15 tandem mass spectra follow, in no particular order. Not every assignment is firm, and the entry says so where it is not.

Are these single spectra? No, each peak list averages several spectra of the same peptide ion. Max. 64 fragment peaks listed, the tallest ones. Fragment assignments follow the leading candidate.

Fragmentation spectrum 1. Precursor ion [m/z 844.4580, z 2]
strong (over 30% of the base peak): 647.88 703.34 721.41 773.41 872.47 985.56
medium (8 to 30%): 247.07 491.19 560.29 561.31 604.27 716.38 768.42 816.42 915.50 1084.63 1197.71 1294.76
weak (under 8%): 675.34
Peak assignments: {"247.07": "b2", "491.19": "b4", "560.29": "y5", "604.27": "b5", "647.88": "y13²⁺", "675.34": "a6", "703.34": "b6", "716.38": "y7", "721.41": "y14²⁺", "773.41": "y8", "816.42": "b7", "872.47": "y9", "915.50": "b8", "985.56": "y10", "1084.63": "y11", "1197.71": "y12", "1294.76": "y13"}
ID: DMFPLVLVGGVLEGNK
Probability: 0.99
Order taken from the database: D1-M2, G10-V11, L12-K16

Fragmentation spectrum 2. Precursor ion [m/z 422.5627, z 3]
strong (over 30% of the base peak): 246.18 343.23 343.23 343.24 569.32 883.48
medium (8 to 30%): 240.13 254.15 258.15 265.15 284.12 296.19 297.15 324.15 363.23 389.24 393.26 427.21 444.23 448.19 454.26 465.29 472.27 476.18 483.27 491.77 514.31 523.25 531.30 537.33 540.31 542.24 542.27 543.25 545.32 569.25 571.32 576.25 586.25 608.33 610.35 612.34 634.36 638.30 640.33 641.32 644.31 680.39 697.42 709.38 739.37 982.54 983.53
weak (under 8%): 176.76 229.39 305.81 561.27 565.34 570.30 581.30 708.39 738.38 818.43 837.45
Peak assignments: {"246.18": "y2", "254.15": "int(PVG)", "284.12": "b3", "343.23": "y3", "454.26": "y4-H2O", "472.27": "y4", "483.27": "y9-NH3²⁺", "491.77": "y9²⁺", "531.30": "y10-H2O²⁺", "540.31": "y10²⁺", "569.25": "b6", "569.32": "y5", "608.33": "int(PVGEKP)", "680.39": "y6-NH3", "697.42": "y6", "883.48": "y8", "982.54": "y9", "983.53": "y9 13C"}
ID: DAPVGEKPEPVK
Probability: 0.99
Order taken from the database: D1-A2, G5-E6, V11-K12

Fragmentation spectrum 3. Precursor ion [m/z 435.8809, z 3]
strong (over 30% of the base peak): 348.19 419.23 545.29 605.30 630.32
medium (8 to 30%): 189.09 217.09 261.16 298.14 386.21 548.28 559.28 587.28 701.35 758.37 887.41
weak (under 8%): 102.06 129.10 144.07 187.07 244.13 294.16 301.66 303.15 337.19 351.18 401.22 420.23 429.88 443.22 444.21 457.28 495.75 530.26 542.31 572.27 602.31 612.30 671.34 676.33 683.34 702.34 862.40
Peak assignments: {"102.06": "immonium E", "129.10": "y1-H2O", "187.07": "int(DA)", "189.09": "a2", "217.09": "b2", "244.13": "y2-NH3", "261.16": "y2", "294.16": "y6-H2O²⁺", "298.14": "b3-H2O", "303.15": "y6²⁺", "348.19": "y3", "351.18": "b7²⁺", "386.21": "int(KDAA)", "401.22": "y4-H2O", "419.23": "y4", "429.88": "parent-H2O³⁺", "444.21": "b9²⁺", "495.75": "y10²⁺", "530.26": "y5-H2O", "545.29": "y11²⁺", "548.28": "y5", "559.28": "b5", "587.28": "y6-H2O", "602.31": "a6", "605.30": "y6", "612.30": "b6-H2O", "630.32": "b6", "676.33": "y7", "683.34": "b7-H2O", "701.35": "b7", "702.34": "b7 13C", "758.37": "b8", "862.40": "y9", "887.41": "b9"}
ID: DTVKDAAGEASNK
Probability: 0.99
Order taken from the database: D1-T2, N12-K13

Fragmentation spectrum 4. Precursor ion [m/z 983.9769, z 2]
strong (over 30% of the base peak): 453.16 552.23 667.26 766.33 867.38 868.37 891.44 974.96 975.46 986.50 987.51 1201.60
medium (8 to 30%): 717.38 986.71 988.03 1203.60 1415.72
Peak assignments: {"453.16": "b4", "552.23": "b5", "667.26": "b6", "717.38": "y6", "766.33": "b7", "867.38": "b8", "868.37": "b8 13C", "974.96": "parent-H2O²⁺", "975.46": "parent-NH3²⁺", "986.50": "y9", "987.51": "y9 13C", "1201.60": "y11", "1415.72": "y13"}
ID: ADEHVDVTNPATQEVVSR
Probability: 0.90
Order taken from the database: A1-H4, P10-T12, Q13-R18

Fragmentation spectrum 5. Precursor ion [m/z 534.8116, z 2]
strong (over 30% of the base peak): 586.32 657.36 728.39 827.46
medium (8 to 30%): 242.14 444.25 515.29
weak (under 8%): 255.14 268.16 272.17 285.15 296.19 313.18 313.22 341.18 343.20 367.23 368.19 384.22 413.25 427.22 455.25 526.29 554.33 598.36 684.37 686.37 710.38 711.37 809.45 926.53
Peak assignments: {"242.14": "b3", "255.14": "y2-NH3", "272.17": "y2", "285.15": "y6-NH3²⁺", "313.18": "int(VAAA)", "341.18": "int(ATAP)", "343.20": "y3", "427.22": "y4-NH3", "444.25": "y4", "455.25": "y10-NH3²⁺", "515.29": "y5", "526.29": "parent-NH3²⁺", "554.33": "b7", "586.32": "y6", "657.36": "y7", "710.38": "y8-H2O", "711.37": "y8-NH3", "728.39": "y8", "809.45": "y9-H2O", "827.46": "y9", "926.53": "y10"}
ID: AAVVAAAATAPR
Probability: 0.99
Order taken from the database: P11-R12

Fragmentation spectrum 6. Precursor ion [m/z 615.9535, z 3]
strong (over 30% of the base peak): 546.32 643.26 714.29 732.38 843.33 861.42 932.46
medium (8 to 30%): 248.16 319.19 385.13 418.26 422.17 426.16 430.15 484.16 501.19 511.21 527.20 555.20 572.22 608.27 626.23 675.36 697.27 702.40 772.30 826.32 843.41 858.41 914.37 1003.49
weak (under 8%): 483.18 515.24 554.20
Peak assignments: {"248.16": "y2", "319.19": "y3", "418.26": "y4", "430.15": "b4", "483.18": "b5-H2O", "484.16": "b5-NH3", "501.19": "b5", "546.32": "y6", "554.20": "b6-H2O", "555.20": "b6-NH3", "572.22": "b6", "626.23": "b7-NH3", "643.26": "b7", "675.36": "y7", "697.27": "b8-NH3", "714.29": "b8", "732.38": "y8", "826.32": "b9-NH3", "843.33": "b9", "843.41": "y9-H2O", "861.42": "y9", "914.37": "b10", "932.46": "y10", "1003.49": "y11"}
ID: ADNEAAAAEAAEGEGAVATK
Probability: 0.99
Order taken from the database: A1-E4, G15-A16, T19-K20

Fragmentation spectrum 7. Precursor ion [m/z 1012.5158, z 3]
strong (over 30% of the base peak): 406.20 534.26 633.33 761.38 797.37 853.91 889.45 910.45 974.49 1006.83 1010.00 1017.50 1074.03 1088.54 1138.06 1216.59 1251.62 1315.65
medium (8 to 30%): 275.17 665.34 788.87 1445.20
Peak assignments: {"275.17": "y2", "406.20": "y3", "534.26": "y4", "633.33": "y5", "665.34": "y11²⁺", "761.38": "y6", "797.37": "b15²⁺", "853.91": "b16²⁺", "889.45": "y7", "974.49": "b18²⁺", "1006.83": "parent-NH3³⁺", "1010.00": "b19²⁺", "1017.50": "y8", "1074.03": "b20²⁺", "1088.54": "y9", "1138.06": "b21²⁺", "1216.59": "y10", "1251.62": "b23²⁺", "1315.65": "b24²⁺", "1445.20": "b26²⁺"}
ID: ANQGASQPRPEQESILLQAQQQVQMQK
Probability: 0.99
Order taken from the database: A1-I15

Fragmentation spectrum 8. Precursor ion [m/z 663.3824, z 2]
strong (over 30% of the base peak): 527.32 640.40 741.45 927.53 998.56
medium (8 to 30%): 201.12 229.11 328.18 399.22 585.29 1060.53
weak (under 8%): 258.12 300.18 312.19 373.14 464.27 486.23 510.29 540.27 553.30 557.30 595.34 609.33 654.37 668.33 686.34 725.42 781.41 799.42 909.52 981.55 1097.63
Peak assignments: {"201.12": "a2", "229.11": "b2", "258.12": "int(AW)", "300.18": "a3", "312.19": "int(TLP)", "328.18": "b3", "399.22": "b4", "464.27": "y8²⁺", "510.29": "y5-NH3", "527.32": "y5", "557.30": "a5", "585.29": "b5", "640.40": "y6", "654.37": "parent-H2O²⁺", "668.33": "b6-H2O", "686.34": "b6", "741.45": "y7", "781.41": "b7-H2O", "799.42": "b7", "909.52": "y8-H2O", "927.53": "y8", "998.56": "y9", "1097.63": "y10"}
ID: DLVAWTLPALAR
Probability: 0.99
Order taken from the database: D1-L2, P8-R12

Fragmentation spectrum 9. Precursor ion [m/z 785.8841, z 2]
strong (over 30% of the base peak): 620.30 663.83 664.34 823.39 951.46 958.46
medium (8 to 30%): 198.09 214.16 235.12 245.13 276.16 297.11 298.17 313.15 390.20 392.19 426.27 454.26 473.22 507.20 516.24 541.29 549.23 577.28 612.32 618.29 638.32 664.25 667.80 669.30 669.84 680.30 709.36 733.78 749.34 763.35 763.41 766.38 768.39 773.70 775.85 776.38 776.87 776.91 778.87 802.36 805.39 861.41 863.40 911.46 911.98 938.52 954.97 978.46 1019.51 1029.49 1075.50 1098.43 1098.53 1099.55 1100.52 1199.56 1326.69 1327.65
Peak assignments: {"392.19": "y3-NH3", "473.22": "b5", "620.30": "b6", "638.32": "y6", "664.34": "y13²⁺", "709.36": "y7", "749.34": "y8-NH3", "766.38": "y8", "776.87": "parent-H2O²⁺", "805.39": "b8", "823.39": "y9", "951.46": "y10", "1075.50": "b12", "1098.53": "y11", "1099.55": "y11 13C", "1199.56": "y12", "1327.65": "y13"}
ID: ATAQTFQGGAAASYAR
Probability: 0.99
Order taken from the database: A1-A3, S13-R16

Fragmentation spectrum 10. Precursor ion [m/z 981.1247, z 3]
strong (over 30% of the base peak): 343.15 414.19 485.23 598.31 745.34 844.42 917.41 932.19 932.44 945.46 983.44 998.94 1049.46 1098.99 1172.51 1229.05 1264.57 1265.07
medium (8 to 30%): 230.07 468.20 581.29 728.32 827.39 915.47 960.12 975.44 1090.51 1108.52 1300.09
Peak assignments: {"230.07": "b2", "343.15": "b3", "414.19": "b4", "468.20": "b5-NH3", "485.23": "b5", "581.29": "b6-NH3", "598.31": "b6", "728.32": "b7-NH3", "745.34": "b7", "827.39": "b8-NH3", "844.42": "b8", "917.41": "y16²⁺", "945.46": "b9", "975.44": "parent-NH3³⁺", "998.94": "y17²⁺", "1049.46": "y18²⁺", "1090.51": "b10-H2O", "1098.99": "y19²⁺", "1108.52": "b10", "1172.51": "y20²⁺", "1229.05": "y21²⁺", "1264.57": "y22²⁺", "1265.07": "y22²⁺ 13C", "1300.09": "y23²⁺"}
ID: DNLAALM(ox)VTYPSTHGVYEEGIDEIC(cam)K
Probability: 0.90
Order taken from the database: D1-N2, P11-K26

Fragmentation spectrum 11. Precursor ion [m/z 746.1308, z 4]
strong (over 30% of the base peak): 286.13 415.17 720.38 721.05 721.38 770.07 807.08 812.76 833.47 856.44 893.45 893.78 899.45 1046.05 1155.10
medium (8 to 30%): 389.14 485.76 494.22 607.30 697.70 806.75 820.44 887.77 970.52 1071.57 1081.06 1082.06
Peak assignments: {"286.13": "b3", "389.14": "int(EMQ)", "415.17": "b4", "485.76": "y8²⁺", "494.22": "y4", "607.30": "y5", "720.38": "y6", "721.05": "y19³⁺", "721.38": "y19³⁺ 13C", "770.07": "y20³⁺", "812.76": "y21³⁺", "833.47": "y7", "856.44": "y22³⁺", "899.45": "y23³⁺", "970.52": "y8", "1071.57": "y9", "1081.06": "y19²⁺"}
ID: DGIEMQFATNHVGHFLLTHLLLDTMK
Probability: 0.90
Order taken from the database: D1-I3, A8-L17, D23-K26

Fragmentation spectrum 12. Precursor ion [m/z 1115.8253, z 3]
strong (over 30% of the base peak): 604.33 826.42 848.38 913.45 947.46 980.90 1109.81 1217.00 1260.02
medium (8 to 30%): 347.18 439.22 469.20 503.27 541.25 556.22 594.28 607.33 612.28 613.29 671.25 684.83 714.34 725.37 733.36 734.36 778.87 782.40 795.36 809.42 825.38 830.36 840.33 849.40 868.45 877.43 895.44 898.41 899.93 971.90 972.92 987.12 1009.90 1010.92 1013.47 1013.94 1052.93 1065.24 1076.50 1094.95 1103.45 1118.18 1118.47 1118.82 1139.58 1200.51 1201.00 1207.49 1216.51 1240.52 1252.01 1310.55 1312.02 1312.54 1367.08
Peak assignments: {"347.18": "y3", "503.27": "y5", "541.25": "int(PDLSQ)", "594.28": "b6-H2O", "604.33": "y6", "612.28": "b6", "725.37": "b7", "733.36": "y7", "826.42": "b8", "830.36": "y8-H2O", "840.33": "y15²⁺", "848.38": "y8", "895.44": "b9-H2O", "913.45": "b9", "947.46": "y9", "1009.90": "y19²⁺", "1076.50": "y10", "1094.95": "y21-H2O²⁺", "1109.81": "parent-H2O³⁺", "1139.58": "b11", "1217.00": "y23²⁺", "1252.01": "y24-NH3²⁺", "1310.55": "b13-NH3"}
ID: APDLSQITSPETSGPGQEDN(deam)DEEVDETGVEAK
Probability: 0.80
Could also be: APDLSQITSPETSGPGQ(deam)EDNDEEVDETGVEAK - 0.05
The fragments leave the site open.

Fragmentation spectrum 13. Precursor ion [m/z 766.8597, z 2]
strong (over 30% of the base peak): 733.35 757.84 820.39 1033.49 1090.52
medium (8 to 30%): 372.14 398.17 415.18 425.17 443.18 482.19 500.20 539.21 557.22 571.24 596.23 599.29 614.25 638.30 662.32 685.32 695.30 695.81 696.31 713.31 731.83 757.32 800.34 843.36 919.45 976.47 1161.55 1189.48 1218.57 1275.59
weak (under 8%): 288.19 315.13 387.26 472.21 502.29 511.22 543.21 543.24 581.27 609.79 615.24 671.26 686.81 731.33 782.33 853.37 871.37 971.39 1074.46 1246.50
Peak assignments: {"288.19": "y2", "315.13": "b4", "372.14": "b5", "387.26": "y3", "415.18": "a6", "425.17": "b6-H2O", "443.18": "b6", "472.21": "a7", "482.19": "b7-H2O", "500.20": "b7", "502.29": "y4", "539.21": "b8-H2O", "557.22": "b8", "581.27": "y12²⁺", "596.23": "b9-H2O", "609.79": "y13²⁺", "614.25": "b9", "615.24": "b9 13C", "638.30": "y14²⁺", "662.32": "y5", "685.32": "a10", "686.81": "y15-H2O²⁺", "695.30": "b10-H2O", "695.81": "y15²⁺", "696.31": "y15²⁺ 13C", "713.31": "b10", "731.33": "y16²⁺", "731.83": "y16²⁺ 13C", "733.35": "y6", "757.84": "parent-H2O²⁺", "782.33": "b11-H2O", "800.34": "b11", "820.39": "y7", "853.37": "b12-H2O", "871.37": "b12", "919.45": "y8", "976.47": "y9", "1033.49": "y10", "1090.52": "y11", "1161.55": "y12", "1218.57": "y13", "1275.59": "y14"}
ID: AADGGAGGGVSAC(cam)DVLR
Probability: 0.99
Order taken from the database: L16-R17

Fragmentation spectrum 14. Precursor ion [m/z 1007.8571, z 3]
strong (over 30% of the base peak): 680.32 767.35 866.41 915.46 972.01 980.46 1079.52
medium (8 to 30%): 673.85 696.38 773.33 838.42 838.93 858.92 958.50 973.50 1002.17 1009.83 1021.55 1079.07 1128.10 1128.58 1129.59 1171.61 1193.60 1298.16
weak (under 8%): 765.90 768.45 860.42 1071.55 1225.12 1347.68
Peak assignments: {"673.85": "b12²⁺", "680.32": "y6", "765.90": "b14²⁺", "767.35": "y7", "773.33": "b7", "838.42": "y16²⁺", "838.93": "y16²⁺ 13C", "858.92": "b16²⁺", "866.41": "y8", "915.46": "b17²⁺", "972.01": "b18²⁺", "980.46": "y9", "1002.17": "parent-NH3³⁺", "1021.55": "b19²⁺", "1079.52": "y10", "1128.10": "b21²⁺", "1171.61": "b22²⁺", "1298.16": "b25-H2O²⁺"}
ID: ALGWESEPLHLLPSADLIVNVSPSSDFK
Probability: 0.90
Order taken from the database: A1-E7, P8-L12, P13-S14, A15-D16, P23-K28

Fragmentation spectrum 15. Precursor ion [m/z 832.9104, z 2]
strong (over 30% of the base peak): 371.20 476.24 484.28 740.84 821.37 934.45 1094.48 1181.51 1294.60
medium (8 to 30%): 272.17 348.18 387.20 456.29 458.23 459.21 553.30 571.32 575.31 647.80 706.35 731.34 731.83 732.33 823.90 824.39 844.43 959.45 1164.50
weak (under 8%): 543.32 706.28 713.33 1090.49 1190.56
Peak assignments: {"348.18": "y3", "371.20": "b3", "387.20": "int(WLS)", "456.29": "a4", "458.23": "y4-H2O", "459.21": "y4-NH3", "476.24": "y4", "484.28": "b4", "543.32": "a5", "553.30": "b5-H2O", "571.32": "b5", "575.31": "y5", "647.80": "y11²⁺", "706.35": "y6", "713.33": "b6-H2O", "731.34": "b6", "731.83": "y12-H2O²⁺", "740.84": "y12²⁺", "821.37": "y7", "823.90": "parent-H2O²⁺", "824.39": "parent-NH3²⁺", "844.43": "b7", "934.45": "y8", "959.45": "b8", "1090.49": "b9", "1094.48": "y9", "1181.51": "y10", "1294.60": "y11"}
ID: ALWLSC(cam)LDMVQSNK
Probability: 0.99
Order taken from the database: A1-L2, S12-K14

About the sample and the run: Material from Zea mays was analysed. Peptides were fragmented with CID.